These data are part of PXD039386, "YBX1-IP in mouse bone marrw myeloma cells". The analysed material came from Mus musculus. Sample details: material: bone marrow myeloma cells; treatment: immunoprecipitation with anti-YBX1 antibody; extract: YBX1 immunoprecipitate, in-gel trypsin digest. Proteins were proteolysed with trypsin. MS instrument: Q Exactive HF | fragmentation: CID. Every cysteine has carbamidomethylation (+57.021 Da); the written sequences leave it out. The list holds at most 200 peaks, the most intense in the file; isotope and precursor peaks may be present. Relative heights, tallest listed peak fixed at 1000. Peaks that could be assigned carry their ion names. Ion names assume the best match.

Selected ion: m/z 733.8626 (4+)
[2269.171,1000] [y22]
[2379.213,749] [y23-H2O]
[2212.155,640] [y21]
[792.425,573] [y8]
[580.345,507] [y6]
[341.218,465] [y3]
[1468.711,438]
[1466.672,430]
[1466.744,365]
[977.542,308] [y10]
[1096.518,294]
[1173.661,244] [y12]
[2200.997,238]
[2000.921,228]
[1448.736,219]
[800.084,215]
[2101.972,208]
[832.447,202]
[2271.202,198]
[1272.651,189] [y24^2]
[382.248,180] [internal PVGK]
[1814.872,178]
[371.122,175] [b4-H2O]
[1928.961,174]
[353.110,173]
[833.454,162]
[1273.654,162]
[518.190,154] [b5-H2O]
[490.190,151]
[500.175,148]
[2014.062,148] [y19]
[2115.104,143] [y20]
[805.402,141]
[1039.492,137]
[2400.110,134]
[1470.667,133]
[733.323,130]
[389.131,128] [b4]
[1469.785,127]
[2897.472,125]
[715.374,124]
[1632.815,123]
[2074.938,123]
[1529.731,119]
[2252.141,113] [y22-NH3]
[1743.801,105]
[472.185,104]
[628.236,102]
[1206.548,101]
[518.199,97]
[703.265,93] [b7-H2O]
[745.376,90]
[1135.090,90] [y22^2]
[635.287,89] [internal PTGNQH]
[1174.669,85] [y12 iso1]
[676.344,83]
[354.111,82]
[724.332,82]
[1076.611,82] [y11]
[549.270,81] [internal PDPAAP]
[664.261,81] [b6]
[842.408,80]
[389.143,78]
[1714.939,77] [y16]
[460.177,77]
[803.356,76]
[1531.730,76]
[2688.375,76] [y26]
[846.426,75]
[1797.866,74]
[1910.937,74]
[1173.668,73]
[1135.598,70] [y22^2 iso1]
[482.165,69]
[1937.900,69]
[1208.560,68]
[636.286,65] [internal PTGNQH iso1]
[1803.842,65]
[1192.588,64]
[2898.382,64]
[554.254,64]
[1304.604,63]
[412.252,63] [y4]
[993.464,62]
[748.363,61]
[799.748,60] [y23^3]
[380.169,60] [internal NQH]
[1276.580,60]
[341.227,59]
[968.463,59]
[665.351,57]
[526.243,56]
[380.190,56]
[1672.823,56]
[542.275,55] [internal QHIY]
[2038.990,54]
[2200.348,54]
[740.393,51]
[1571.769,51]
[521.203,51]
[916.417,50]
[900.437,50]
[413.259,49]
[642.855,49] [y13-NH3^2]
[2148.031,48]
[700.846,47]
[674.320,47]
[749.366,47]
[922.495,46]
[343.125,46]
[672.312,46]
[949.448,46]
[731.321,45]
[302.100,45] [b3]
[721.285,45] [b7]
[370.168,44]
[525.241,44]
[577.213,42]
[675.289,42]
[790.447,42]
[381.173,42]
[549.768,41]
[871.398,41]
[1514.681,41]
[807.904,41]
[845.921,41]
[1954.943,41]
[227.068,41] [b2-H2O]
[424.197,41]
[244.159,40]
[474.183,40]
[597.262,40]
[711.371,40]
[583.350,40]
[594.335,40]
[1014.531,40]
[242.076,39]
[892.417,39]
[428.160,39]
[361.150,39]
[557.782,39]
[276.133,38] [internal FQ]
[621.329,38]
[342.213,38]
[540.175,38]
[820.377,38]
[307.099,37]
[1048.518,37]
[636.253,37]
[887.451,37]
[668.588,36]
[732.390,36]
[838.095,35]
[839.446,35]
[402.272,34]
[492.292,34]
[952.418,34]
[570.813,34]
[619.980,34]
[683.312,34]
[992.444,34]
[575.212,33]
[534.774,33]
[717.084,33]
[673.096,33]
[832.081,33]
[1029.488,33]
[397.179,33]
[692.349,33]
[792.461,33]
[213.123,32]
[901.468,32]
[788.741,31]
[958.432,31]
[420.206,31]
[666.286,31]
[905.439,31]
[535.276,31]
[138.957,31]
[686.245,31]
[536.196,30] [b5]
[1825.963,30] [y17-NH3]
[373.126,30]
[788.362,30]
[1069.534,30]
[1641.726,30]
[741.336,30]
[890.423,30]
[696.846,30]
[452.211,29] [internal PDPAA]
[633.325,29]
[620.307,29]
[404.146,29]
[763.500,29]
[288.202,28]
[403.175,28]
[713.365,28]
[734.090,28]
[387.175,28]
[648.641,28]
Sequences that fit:
1) EDGSFQGPTGNQHIYQPVGKPDPAAPPK, probability 99%
Molecular formula: C130H194N36O42
Calculated mass: 2931.4151 Da
Intensity explained: 38%
Source protein: Focal adhesion kinase 1 (Ptk2, P34152)
Protein positions: 847-874
Protein's organism: Mus musculus